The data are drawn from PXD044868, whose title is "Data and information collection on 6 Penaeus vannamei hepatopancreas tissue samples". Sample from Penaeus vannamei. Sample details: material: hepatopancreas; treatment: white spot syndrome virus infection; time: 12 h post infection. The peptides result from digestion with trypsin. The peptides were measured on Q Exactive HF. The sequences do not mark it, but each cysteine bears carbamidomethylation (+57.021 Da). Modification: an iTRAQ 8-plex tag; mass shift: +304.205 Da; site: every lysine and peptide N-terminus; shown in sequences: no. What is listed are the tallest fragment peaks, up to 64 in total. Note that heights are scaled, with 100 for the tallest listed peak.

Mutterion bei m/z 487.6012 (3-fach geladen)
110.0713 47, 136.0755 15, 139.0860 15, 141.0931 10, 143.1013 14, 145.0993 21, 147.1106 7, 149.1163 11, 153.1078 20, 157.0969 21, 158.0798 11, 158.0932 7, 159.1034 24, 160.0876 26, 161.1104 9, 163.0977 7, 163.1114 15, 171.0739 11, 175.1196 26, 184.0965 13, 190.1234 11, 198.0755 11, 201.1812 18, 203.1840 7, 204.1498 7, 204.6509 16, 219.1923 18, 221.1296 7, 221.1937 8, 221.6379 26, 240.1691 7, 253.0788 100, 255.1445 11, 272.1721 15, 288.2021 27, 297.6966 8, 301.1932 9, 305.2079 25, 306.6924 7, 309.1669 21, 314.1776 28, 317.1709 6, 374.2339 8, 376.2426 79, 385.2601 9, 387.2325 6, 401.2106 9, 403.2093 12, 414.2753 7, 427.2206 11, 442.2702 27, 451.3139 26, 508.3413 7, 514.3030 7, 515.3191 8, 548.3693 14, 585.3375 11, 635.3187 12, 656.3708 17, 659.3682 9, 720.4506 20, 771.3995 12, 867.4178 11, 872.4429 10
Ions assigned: 175.1196 (y1) | 272.1721 (y2) | 385.2601 (y3) | 514.3030 (y4) | 585.3375 (y5) | 656.3708 (y6) | 771.3995 (y7) | 872.4429 (y8) | 442.2702 (b1) | 221.6379 (b1²⁺) | 403.2093 (b4²⁺) | 158.0932 (y1-NH3) | 255.1445 (y2-NH3) | 414.2753 (a1) | 110.0713 (Imm-H)
Assignment: HFTDAAEIPR (confidence 99%)
PTMs: only the fixed ones
Formula: C58[13C]7H101N18[15N]O19
Explained intensity: 23%
Cleavages seen: 9 of 9
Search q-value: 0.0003
Measured neutral mass: 1459.782 Da
Order taken from the database: none